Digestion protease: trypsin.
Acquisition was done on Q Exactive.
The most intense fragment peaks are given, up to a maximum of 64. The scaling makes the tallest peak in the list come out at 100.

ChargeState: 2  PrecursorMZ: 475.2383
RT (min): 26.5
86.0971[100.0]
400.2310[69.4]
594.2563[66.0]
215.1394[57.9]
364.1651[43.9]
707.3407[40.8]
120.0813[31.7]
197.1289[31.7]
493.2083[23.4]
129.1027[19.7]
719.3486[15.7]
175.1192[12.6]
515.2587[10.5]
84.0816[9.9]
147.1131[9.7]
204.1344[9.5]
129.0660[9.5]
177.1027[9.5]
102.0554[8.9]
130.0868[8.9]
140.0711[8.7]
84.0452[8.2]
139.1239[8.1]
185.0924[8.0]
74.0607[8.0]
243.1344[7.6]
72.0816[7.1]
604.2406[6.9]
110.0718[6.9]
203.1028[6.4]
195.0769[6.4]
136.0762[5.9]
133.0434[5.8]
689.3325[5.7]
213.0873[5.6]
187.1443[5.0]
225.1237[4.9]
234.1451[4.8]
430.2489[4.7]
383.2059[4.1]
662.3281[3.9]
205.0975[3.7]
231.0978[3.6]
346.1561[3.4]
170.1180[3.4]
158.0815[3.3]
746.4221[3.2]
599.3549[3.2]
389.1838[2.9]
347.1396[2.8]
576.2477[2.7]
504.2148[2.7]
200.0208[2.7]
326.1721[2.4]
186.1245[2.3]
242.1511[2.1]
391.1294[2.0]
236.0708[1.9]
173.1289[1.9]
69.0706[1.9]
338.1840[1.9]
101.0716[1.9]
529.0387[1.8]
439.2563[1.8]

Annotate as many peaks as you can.
y1 (147.11), y2 (204.13), y3 (364.17), y4 (493.21), y5 (594.26), y6 (707.34), b2 (243.13), y1-H2O (129.10), y1-NH3 (130.09), y2-H2O (186.12), y3-H2O (346.16), y3-NH3 (347.14), y5-H2O (576.25), y6-H2O (689.33), b2-H2O (225.12), b4-H2O (439.26), a1 (102.06), a2 (215.14), internal-TEC[Carbamidomethyl] (391.13), internal-LTEC[Carbamidomethyl] (504.21), imm(T) (74.06), imm(E-H2O) (84.05), imm(K-NH3) (84.08), imm(L/I) (86.10), imm(C(cam)) (133.04)

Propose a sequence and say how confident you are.
EILTEC[Carbamidomethyl]GK
Confidence in the match: confident
Further peaks fit a co-eluting peptide: ETGFDPQR (2+), giving y1 (175.12), b2 (231.10), y3 (400.23), y4 (515.26), y5 (662.33), y6 (719.35)